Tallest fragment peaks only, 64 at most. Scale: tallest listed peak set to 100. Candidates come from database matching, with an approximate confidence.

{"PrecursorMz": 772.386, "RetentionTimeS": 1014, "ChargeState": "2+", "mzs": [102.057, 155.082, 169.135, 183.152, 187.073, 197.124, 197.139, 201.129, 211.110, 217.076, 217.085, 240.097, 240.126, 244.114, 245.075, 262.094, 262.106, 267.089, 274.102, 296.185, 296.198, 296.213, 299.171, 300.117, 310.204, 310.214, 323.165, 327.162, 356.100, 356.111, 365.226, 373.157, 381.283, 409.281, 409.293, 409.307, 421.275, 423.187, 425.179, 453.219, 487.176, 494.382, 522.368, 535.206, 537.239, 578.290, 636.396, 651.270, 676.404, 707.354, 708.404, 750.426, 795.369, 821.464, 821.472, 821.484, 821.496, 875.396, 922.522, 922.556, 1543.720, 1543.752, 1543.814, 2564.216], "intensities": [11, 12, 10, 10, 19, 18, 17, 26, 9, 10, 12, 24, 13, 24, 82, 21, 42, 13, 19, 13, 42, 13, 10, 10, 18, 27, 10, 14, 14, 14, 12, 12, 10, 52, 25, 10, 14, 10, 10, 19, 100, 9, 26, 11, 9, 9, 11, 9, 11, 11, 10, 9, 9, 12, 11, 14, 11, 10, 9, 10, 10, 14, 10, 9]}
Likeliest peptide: LPVVINGGATSSGEQD (almost certain)
Share of listed intensity explained: 32%; Residues the ladder does not order: L1-V3, G7-A9, S12-E14, Q15-D16
Fragment annotation: 183.152 = a2 | 245.075 = y2-NH3 | 262.106 = y2 | 274.102 = internal-SGE | 296.198 = internal-PVV | 310.214 = b3 | 409.281 = b4 | 522.368 = b5 | 535.206 = y5 | 636.396 = b6 | 676.404 = b7-NH3 | 821.484 = b9 | 922.522 = b10

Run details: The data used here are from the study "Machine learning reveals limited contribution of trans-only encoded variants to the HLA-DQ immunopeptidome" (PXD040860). Sample origin: Homo sapiens. Sample conditions: run type: fraction series; strain: IHW09090; material: HLA-homozygous B lymphoblastoid cells; medium: RPMI with 15% fetal bovine serum and sodium pyruvate; extract: HLA-DQ-bound peptides (SPVL3 antibody affinity eluate); fraction: RP-HPLC fraction 19. Take into account that no protease digestion was applied to these peptides. Mass spectrometer: TripleTOF 5600.